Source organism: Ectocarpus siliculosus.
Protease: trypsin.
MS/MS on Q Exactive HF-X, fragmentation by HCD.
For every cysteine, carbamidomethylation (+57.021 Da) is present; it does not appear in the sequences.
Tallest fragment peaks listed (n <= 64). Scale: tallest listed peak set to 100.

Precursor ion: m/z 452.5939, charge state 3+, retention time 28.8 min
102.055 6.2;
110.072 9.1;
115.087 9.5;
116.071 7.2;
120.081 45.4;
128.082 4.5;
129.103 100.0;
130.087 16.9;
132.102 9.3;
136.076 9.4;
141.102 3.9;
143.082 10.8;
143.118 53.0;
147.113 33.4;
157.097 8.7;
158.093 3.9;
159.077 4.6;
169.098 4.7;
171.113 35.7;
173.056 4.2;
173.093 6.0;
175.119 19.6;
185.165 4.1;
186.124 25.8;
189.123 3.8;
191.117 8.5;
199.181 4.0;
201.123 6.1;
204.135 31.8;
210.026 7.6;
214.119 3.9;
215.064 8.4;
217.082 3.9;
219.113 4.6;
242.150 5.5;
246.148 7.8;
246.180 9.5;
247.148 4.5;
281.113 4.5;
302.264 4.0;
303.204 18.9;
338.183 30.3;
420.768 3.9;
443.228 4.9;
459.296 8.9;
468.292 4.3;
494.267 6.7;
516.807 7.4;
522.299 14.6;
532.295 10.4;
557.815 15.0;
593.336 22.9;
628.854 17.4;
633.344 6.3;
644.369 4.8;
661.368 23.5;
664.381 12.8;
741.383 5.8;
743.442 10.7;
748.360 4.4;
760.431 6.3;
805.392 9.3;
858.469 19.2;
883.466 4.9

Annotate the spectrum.
y1	147.113
y2	204.135
y3	303.204
y5	459.296
y9	743.442
y10	858.469
y12++	522.299
y13++	557.815
y14++	593.336
y15++	628.854
b2	171.113
b3	242.150
y1-H2O	129.103
y1-NH3	130.087
y2-H2O	186.124
a2	143.118
int AAA	214.119

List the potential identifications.
VAAAGKDGGGIGVVGK [99%]

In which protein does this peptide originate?
Plant heme peroxidase family profile domain-containing protein (Esi_0064_0006, D8LR83), residues 319 to 334.

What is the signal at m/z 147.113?
The annotation at m/z 147.113 is y1, which stands for the last residue (K), charge 1+.

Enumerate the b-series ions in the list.
b2 and b3.